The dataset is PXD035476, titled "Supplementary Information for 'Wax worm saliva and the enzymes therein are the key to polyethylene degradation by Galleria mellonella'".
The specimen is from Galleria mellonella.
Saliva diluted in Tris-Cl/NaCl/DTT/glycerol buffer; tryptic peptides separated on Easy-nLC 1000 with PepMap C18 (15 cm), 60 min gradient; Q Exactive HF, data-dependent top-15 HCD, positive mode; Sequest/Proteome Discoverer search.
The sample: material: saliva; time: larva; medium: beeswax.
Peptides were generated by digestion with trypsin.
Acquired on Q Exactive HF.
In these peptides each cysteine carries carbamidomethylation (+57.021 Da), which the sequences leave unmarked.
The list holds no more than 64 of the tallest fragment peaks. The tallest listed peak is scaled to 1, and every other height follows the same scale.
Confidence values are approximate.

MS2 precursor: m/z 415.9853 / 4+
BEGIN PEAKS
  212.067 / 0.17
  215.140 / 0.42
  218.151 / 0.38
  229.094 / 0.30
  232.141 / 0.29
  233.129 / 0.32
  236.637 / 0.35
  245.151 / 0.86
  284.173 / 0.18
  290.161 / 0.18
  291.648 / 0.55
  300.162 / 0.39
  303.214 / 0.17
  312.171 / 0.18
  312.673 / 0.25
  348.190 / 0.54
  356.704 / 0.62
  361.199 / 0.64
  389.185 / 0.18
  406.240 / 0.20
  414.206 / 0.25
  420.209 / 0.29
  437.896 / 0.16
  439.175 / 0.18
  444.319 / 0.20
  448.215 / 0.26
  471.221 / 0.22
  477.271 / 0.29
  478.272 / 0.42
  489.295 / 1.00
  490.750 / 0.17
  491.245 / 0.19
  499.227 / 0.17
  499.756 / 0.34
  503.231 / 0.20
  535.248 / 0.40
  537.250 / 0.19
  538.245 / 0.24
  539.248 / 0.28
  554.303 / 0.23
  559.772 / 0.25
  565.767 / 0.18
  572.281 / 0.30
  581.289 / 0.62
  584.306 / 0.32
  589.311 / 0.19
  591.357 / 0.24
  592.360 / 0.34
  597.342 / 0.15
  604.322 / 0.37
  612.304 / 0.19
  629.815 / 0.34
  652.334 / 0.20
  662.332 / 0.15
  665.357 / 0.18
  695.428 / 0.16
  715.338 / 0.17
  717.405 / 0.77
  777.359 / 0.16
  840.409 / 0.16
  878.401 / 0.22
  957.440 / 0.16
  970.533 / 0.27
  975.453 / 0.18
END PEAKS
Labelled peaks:
218.151,y2
444.319,y4
695.428,y7
970.533,y10
554.303,y11(2+)
Best candidate: VINNLHSSTGGHLIAK
Assignment confidence: high
Other possibilities: none
Molecular formula: C72H121N23O22; Calculated monoisotopic mass: 1659.9057 Da; Error: +3.9 ppm; Bonds covered: 5 of 15; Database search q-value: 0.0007